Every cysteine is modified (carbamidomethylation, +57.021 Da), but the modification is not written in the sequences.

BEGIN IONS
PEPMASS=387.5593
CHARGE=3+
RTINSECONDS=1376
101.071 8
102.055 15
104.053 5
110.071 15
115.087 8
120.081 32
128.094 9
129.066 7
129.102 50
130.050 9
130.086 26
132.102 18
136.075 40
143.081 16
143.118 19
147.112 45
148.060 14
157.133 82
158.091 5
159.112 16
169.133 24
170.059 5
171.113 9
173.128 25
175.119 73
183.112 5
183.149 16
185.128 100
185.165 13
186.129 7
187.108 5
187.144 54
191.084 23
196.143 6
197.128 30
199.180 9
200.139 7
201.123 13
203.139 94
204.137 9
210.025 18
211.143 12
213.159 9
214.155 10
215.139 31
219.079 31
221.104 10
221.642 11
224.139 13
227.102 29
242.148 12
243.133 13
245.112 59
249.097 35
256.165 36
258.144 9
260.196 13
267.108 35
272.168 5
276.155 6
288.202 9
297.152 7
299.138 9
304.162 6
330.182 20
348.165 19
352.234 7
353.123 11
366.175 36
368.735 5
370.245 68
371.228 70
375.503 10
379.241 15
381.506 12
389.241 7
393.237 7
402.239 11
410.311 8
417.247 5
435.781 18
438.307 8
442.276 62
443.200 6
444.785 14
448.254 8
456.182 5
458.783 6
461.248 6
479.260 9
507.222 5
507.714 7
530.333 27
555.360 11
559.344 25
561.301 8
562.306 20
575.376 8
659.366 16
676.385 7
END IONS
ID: EHVIKPVIPE
Posterior probability: 99%
Chemical formula: C54H89N13O15
Precursor error: -3.5 ppm
Intensity explained: 15%
Order taken from the database: E1-H2, K5-V7
Fragment assignments: a1 102.06; immonium H 110.07; y1-H2O 130.05; y1 148.06; y2-H2O 227.10; y2 245.11; b2-H2O 249.10; b2 267.11; b3-H2O 348.17; b3 366.18; b7-H2O 2+ 393.24; b7 2+ 402.24; b8 2+ 458.78; b4-H2O 461.25; b4 479.26

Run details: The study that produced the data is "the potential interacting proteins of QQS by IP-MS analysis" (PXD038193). The biological material was derived from Arabidopsis thaliana. Proteins were digested with trypsin. The instrument in this experiment was LTQ; ions were fragmented by HCD.